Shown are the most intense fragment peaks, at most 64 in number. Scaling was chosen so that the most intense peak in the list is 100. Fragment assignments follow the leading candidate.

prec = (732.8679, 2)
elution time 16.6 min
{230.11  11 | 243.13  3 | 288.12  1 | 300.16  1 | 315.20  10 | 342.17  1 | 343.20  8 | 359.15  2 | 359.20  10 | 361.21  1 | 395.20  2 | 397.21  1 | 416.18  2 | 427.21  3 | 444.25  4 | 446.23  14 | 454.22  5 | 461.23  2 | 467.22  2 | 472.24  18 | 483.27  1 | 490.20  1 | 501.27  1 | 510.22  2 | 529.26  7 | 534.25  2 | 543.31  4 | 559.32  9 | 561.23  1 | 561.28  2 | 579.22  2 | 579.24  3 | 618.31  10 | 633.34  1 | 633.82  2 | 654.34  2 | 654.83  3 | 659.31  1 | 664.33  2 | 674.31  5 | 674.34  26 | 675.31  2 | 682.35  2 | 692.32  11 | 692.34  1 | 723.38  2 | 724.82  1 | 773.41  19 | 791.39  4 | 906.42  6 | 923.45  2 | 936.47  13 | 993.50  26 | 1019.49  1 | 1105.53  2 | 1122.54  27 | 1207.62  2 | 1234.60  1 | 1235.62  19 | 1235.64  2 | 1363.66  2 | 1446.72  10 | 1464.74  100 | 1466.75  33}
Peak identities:
mz,ion
359.20,y3 +PSR
446.23,y4 +S
559.32,y5 +L
674.34,y6 +D
773.41,y7 +V
936.47,y8 +Y
993.50,y9 +G
1122.54,y10 +E
1235.62,y11 +I
618.31,y11++
1363.66,y13 +GA
682.35,y13++
230.11,b3 +TGA
343.20,b4 +I
472.24,b5 +E
529.26,b6 +G
692.32,b7 +Y
791.39,b8 +V
906.42,b9 +D
1019.49,b10 +L
342.17,y3-NH3
454.22,b5-H2O
674.31,b7-H2O
315.20,a4
243.13,IE internal
300.16,IEG internal
Proposed sequence: TGAIEGYVDLSPSR (confidence 0.99)
Mods: none
Molecular formula: C63H101N17O23
Calculated mass: 1463.7256 Da
Precursor mass error: -3.0 ppm
Share of listed intensity explained: 56%
Bond coverage: 10 of 13
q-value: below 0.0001
Protein: Putative ATP/GTP-binding protein (Amuc_0066, B2ULC2)
Position in protein: 122-135
Observed mass: 1463.721 Da

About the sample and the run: Organism: Akkermansia muciniphila ATCC BAA-835. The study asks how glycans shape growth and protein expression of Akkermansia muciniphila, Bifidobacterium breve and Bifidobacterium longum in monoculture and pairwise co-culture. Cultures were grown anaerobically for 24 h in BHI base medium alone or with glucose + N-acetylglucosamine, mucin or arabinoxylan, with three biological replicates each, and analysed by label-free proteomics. Recorded for this sample: strain: ATCC BAA-835; treatment: monoculture; medium: BHI base medium; material: cell pellet; time: 24 h. Digestion: trypsin. MS instrument: timsTOF Pro.